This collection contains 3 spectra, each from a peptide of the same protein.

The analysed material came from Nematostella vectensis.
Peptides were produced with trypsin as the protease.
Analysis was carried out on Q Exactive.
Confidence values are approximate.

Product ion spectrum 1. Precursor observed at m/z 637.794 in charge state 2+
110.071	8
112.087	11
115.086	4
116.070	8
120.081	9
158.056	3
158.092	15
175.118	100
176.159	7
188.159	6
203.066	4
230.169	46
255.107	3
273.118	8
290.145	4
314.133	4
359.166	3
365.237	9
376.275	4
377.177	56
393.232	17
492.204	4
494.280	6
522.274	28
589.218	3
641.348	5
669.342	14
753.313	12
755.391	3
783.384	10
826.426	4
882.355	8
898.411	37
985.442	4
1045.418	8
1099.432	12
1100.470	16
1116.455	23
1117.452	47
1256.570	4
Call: (+229.16)-YEFNDSDR
Confidence in the match: high
Peak assignments:
112.09  imm. R-NH3
120.08  imm. F
158.09  y1-NH3+
175.12  y1+
203.07  internal-DS
230.17  cleaved tag
273.12  y2-NH3+
290.15  y2+
359.17  y3-H2O+
365.24  a1+
377.18  y3+
393.23  b1+
492.20  y4+
494.28  a2+
522.27  b2+
589.22  y5-NH3+
641.35  a3+
669.34  b3+
753.31  y6+
755.39  a4+
783.38  b4+
882.36  y7+
898.41  b5+
985.44  b6+
1100.47  b7+

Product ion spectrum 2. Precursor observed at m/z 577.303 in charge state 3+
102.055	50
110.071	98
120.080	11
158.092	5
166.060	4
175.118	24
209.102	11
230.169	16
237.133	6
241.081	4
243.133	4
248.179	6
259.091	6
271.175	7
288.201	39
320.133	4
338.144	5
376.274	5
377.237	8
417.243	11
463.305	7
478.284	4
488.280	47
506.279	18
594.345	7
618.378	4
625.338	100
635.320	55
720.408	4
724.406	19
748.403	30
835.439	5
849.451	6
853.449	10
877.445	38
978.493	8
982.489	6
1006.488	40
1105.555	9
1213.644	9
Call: (+229.16)-FEELEEVHAELR
Confidence in the match: high
Peak assignments:
102.06  imm. E
110.07  imm. H
120.08  imm. F
158.09  y1-NH3+
175.12  y1+
209.10  internal-HA
230.17  cleaved tag
237.13  internal-VH
241.08  internal-EE-H2O
243.13  internal-EL
259.09  internal-EE
271.18  y2-NH3+
288.20  y2+
320.13  internal-HAE-H2O
338.14  internal-HAE
377.24  b1+
417.24  y3+
478.28  a2+
488.28  y4+
506.28  b2+
625.34  y5+
635.32  b3+
720.41  a4+
724.41  y6+
748.40  b4+
835.44  y7-H2O+
849.45  a5+
853.45  y7+
877.45  b5+
978.49  a6+
982.49  y8+
1006.49  b6+
1105.56  b7+

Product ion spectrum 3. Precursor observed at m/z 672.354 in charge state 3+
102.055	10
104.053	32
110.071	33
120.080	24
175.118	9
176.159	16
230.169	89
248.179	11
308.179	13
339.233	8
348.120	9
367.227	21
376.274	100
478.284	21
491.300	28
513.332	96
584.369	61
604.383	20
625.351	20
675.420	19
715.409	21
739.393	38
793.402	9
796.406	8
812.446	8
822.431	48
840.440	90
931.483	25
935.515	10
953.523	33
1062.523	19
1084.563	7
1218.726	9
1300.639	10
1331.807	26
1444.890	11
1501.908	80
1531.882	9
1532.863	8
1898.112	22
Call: (+229.16)-TFFNTIMSEMAHK(+229.16)
Confidence in the match: high
Peak assignments:
102.06  imm. E
104.05  imm. M
110.07  imm. H
120.08  imm. F
230.17  cleaved tag
348.12  internal-MSE
376.27  y1+
478.28  b2+
513.33  y2+
584.37  y3+
625.35  b3+
715.41  y4+
739.39  b4+
812.45  a5+
822.43  b5-H2O+
840.44  b5+
931.48  y6+
935.52  b6-H2O+
953.52  b6+
1062.52  y7+
1084.56  b7+
1300.64  b9+

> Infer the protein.
AAA+ ATPase domain-containing protein (NEMVEDRAFT_v1g175144, A7SWW2).